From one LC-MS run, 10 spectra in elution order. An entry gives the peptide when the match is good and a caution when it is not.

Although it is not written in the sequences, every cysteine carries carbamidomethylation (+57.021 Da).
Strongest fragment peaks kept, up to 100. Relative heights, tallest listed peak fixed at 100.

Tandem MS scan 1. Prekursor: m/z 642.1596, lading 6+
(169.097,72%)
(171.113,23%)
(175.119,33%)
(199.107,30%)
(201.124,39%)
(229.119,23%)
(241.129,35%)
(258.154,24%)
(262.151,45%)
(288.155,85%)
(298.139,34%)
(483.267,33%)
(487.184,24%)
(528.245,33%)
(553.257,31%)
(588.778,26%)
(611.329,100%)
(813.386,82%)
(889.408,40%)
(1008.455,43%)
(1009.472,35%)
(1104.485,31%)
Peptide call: no peptide assigned

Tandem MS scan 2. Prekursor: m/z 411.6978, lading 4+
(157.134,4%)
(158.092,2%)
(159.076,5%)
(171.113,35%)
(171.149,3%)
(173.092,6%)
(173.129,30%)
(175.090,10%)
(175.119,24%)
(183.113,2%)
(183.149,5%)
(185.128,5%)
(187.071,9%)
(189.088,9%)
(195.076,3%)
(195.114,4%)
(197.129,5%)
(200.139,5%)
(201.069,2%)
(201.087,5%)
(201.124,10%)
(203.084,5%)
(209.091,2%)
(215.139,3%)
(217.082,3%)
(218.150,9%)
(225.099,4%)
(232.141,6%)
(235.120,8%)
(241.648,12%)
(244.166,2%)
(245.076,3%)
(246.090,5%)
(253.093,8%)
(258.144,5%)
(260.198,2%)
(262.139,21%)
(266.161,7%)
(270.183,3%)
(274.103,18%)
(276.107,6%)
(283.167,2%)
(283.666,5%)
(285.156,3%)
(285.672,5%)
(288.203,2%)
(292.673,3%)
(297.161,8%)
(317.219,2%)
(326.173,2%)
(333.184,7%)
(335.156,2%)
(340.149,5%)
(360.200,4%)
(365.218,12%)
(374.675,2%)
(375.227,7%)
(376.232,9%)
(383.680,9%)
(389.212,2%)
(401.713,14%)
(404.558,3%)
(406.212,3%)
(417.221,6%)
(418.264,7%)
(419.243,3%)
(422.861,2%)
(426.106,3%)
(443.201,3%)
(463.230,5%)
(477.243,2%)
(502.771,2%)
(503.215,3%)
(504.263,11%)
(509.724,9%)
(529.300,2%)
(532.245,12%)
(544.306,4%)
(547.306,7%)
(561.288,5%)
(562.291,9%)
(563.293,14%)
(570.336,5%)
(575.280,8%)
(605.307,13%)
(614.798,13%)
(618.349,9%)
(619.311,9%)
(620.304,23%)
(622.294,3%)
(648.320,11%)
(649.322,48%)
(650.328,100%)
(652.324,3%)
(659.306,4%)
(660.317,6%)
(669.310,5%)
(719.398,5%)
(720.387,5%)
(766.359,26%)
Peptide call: unassigned

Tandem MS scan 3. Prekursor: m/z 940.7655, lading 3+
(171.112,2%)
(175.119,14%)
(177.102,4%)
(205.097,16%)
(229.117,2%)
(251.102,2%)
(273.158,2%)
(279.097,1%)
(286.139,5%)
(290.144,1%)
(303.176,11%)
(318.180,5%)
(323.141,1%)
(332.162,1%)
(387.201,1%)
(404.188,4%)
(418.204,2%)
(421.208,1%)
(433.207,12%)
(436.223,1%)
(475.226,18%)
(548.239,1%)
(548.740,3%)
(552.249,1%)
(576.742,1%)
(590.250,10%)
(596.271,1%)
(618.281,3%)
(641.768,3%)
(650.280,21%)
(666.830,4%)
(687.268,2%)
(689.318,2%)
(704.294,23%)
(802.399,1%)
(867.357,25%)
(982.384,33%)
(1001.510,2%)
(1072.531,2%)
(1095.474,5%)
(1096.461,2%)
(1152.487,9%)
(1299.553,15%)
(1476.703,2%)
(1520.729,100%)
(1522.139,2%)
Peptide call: unidentified

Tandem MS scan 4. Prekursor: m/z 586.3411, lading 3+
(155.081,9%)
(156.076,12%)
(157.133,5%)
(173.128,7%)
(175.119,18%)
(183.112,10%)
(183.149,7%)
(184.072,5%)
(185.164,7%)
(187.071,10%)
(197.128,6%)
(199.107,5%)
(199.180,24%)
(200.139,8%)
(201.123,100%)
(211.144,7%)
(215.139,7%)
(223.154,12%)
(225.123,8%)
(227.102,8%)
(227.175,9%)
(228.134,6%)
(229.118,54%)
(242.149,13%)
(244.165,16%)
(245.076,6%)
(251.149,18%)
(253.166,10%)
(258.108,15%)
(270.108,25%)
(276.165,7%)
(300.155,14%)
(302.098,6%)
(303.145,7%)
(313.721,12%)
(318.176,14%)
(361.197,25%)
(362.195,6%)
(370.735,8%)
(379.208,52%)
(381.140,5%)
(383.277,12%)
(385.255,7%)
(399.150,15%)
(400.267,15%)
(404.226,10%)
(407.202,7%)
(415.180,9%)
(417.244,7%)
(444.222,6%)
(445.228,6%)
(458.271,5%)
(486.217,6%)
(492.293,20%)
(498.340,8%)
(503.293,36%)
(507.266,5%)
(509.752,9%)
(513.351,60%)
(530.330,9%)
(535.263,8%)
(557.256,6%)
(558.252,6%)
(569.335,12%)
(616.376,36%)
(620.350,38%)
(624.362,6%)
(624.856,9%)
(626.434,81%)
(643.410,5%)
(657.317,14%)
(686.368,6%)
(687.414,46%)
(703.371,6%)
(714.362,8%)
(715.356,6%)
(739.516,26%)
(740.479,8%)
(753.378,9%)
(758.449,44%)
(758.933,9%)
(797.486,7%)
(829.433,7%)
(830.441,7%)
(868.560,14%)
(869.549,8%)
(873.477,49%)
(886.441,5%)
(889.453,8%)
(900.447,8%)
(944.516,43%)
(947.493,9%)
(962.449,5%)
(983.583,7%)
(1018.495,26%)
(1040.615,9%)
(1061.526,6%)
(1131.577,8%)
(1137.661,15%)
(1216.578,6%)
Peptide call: LQHIQPGDEIILRPK
Probability: 0.90
Modified residues: none
Matched intensity: 37%
Annotated peaks: 626.434 -> y5, 513.351 -> y4, 379.208 -> b3, 620.350 -> b5, 739.516 -> y6, 1018.495 -> b9, 270.108 -> PGD internal, 361.197 -> b3-H2O, 492.293 -> b4, 244.165 -> y2, 1137.661 -> y10, 399.150 -> PGDE internal, 400.267 -> y3, 868.560 -> y7, 242.149 -> b2, 569.335 -> y10 2+, 313.721 -> y5 2+, 383.277 -> ILR internal, 1040.615 -> y9, 509.752 -> b9 2+, 624.856 -> y11-NH3 2+, 225.123 -> b2-NH3, 889.453 -> b8, 1131.577 -> b10, 983.583 -> y8, 624.362 -> y11-H2O 2+, 445.228 -> b8 2+, 302.098 -> GDE internal, 507.266 -> QHIQ internal
Another precursor seems to contribute: DLADAAIVQTR/2 at m/z 586.82, with 175.119 -> y1, 229.118 -> b2, 276.165 -> y2, 300.155 -> b3, 404.226 -> y3, 415.180 -> b4, 486.217 -> b5, 503.293 -> y4, 557.256 -> b6, 616.376 -> y5, 687.414 -> y6, 758.449 -> y7, 873.477 -> y8, 944.516 -> y9

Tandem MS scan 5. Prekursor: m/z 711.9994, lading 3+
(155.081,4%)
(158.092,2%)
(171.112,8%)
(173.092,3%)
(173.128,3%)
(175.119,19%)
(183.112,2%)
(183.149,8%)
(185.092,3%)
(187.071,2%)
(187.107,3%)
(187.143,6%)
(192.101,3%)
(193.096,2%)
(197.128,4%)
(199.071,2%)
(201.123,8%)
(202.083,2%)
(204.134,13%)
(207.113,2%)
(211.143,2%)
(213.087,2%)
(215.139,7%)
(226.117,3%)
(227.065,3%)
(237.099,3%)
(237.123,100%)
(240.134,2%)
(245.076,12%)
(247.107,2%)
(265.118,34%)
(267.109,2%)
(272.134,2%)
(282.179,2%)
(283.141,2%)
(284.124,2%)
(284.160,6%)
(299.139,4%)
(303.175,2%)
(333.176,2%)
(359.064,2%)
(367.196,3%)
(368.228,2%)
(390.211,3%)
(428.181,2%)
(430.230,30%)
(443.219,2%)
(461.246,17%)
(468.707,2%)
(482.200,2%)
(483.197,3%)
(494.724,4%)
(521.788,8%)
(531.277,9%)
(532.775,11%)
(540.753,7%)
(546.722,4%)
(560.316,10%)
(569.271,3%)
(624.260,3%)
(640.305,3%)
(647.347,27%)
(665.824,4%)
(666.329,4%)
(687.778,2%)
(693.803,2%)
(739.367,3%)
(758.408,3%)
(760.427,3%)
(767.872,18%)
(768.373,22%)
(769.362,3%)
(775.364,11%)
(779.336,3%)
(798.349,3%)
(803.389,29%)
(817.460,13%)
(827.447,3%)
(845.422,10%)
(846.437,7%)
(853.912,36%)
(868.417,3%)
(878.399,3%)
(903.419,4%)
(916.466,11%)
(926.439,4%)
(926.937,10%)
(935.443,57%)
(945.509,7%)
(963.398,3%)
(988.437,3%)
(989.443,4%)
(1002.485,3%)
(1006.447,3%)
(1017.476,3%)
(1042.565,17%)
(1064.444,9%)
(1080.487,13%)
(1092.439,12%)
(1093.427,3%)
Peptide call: none found
Some peaks fit a peptide that may have been co-isolated: ISTLGM(ox)GENSPIASNLTPEGK/3 at m/z 711.35, with 201.123 -> b2, 204.134 -> y2, 333.176 -> y3, 430.230 -> y4, 531.277 -> y5, 758.408 -> y7, 1006.447 -> b10

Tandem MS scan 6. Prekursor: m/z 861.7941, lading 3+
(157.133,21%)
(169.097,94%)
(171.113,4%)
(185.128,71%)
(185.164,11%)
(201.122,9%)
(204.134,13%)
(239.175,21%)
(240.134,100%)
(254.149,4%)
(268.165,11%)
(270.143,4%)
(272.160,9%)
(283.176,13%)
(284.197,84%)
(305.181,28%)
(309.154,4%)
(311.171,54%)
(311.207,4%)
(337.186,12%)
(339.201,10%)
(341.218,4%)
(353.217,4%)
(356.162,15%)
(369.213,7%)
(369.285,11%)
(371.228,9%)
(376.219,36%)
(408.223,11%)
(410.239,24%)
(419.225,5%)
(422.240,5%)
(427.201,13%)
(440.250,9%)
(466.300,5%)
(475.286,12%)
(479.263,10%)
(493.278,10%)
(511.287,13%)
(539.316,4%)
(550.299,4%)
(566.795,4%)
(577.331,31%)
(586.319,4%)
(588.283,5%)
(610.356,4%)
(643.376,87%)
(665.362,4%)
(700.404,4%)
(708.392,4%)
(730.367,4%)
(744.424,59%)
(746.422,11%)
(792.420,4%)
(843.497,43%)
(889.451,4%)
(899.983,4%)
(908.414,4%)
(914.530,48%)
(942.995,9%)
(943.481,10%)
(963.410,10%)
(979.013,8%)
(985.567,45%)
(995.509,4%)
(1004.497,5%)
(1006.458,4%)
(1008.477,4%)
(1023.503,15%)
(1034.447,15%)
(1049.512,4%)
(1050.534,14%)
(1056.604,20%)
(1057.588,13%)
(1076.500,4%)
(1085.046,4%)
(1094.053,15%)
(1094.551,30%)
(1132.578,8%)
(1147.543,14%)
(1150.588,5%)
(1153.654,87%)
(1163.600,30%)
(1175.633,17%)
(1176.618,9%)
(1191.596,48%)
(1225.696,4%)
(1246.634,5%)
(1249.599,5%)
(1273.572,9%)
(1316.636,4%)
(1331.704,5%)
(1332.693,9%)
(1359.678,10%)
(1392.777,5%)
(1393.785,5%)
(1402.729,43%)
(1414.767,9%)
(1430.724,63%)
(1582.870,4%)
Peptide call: no confident match

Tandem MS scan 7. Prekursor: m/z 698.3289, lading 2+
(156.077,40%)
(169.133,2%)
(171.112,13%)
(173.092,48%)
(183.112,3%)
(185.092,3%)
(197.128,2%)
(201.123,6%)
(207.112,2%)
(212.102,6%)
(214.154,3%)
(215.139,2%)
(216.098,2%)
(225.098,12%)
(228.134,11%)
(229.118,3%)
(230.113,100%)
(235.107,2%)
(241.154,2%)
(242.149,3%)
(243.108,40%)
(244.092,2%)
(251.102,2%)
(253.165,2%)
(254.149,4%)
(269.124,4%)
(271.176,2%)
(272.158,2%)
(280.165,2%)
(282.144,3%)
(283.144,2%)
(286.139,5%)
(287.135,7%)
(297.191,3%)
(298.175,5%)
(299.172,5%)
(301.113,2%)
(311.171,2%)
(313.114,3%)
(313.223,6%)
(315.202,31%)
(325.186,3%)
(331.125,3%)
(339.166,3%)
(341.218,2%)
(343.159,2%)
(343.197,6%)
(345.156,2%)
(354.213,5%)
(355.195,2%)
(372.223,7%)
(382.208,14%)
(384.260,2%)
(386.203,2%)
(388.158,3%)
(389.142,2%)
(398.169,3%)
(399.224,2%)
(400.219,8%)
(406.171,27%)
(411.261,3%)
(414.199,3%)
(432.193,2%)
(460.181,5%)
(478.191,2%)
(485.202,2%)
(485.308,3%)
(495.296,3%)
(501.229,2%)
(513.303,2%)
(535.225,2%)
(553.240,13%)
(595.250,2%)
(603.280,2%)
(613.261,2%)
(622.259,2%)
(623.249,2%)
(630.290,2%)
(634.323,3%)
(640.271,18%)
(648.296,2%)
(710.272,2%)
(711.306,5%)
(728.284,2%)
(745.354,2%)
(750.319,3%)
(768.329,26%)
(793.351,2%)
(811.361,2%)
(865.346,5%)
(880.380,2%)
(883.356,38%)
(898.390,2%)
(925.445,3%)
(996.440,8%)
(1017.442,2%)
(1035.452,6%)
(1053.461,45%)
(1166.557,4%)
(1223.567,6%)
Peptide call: no confident match

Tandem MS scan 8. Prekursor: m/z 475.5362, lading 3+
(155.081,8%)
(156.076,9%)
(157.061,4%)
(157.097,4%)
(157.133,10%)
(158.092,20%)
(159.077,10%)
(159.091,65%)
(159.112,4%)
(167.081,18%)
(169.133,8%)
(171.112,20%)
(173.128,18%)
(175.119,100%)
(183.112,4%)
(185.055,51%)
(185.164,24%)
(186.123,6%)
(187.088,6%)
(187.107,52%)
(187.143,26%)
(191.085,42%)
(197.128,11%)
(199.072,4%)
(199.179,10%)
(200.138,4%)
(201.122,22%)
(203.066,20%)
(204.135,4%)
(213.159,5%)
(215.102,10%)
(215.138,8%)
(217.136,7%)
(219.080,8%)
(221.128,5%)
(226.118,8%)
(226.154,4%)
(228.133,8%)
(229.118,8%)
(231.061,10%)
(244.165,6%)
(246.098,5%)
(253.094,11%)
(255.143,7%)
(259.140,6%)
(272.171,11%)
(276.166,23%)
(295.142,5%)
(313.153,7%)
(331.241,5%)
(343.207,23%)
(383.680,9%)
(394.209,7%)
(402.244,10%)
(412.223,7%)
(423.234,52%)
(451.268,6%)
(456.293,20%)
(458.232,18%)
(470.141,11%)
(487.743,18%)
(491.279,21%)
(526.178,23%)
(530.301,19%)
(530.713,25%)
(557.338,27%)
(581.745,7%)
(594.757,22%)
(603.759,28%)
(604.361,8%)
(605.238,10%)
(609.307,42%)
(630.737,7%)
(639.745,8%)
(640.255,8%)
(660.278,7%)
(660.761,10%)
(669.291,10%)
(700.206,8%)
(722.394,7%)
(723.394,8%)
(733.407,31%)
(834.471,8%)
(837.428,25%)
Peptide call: unassigned

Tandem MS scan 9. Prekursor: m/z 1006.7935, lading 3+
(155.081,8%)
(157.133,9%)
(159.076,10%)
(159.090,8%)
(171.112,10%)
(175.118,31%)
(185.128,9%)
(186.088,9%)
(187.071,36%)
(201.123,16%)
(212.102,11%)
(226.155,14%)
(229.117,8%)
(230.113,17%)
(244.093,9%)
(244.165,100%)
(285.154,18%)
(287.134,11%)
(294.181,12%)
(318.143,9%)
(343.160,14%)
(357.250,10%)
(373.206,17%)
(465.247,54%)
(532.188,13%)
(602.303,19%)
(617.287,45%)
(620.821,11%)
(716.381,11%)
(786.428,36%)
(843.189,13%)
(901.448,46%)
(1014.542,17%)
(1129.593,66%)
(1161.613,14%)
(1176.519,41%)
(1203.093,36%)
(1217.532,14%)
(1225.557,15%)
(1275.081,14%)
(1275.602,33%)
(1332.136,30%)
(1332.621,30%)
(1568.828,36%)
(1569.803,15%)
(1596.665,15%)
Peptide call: no reliable match

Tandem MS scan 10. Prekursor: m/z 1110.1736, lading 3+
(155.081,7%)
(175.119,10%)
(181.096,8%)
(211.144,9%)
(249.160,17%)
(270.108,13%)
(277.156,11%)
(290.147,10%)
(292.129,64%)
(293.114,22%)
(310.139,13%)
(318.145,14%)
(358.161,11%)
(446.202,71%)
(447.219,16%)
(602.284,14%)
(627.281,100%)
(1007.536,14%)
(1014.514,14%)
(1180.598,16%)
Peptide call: no peptide assigned

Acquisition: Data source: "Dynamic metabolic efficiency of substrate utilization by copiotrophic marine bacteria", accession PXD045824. The study's record names Alteromonas macleodii and Ruegeria pomeroyi DSS-3. Sample conditions: strain: DSS-3; material: cells; medium: acetate. Proteolysis: trypsin. Instrument of acquisition: Orbitrap Fusion.